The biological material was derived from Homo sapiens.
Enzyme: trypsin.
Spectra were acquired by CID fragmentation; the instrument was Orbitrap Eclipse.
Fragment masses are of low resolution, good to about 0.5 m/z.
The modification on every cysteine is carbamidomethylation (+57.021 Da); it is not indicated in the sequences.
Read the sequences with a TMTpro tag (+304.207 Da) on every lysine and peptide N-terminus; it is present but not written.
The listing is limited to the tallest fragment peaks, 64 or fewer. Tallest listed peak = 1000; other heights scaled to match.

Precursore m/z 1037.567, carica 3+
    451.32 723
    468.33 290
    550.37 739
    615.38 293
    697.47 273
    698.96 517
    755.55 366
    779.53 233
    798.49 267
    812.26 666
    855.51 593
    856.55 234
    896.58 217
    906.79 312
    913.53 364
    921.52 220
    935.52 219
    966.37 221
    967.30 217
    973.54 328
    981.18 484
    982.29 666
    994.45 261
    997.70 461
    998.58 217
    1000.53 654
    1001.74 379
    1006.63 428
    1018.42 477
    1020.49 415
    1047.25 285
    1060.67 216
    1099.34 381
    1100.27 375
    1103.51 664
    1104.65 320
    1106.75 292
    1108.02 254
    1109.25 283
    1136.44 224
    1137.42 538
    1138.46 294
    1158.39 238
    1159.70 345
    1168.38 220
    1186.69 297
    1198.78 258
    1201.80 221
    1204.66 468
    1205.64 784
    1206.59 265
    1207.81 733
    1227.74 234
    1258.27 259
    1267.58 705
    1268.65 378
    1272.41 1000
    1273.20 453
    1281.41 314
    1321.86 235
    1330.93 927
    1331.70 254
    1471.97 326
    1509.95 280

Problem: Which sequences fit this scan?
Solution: YFPSSSPVNILLSSQSVSDTFVK (99%)

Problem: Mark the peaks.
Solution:
451.32 y1
468.33 b1
550.37 y2
615.38 b2
697.47 y3
755.55 b11++
798.49 y4
812.26 b12++
855.51 b13++
896.58 y5-NH3
913.53 y5
973.54 b6
997.70 b16-H2O++
1000.53 y6
1006.63 b16++
1047.25 b17-H2O++
1060.67 y17-H2O++
1099.34 y7 or b18++
1186.69 y8
1198.78 b20-H2O++
1207.81 b20++
1272.41 b21-H2O++
1281.41 b21++
1330.93 b22++
1509.95 b11

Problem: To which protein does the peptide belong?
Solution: Probable helicase senataxin (SETX, Q7Z333), residues 1681 to 1703.

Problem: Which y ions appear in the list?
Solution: y1, y2, y3, y4, y5, y6 and y8.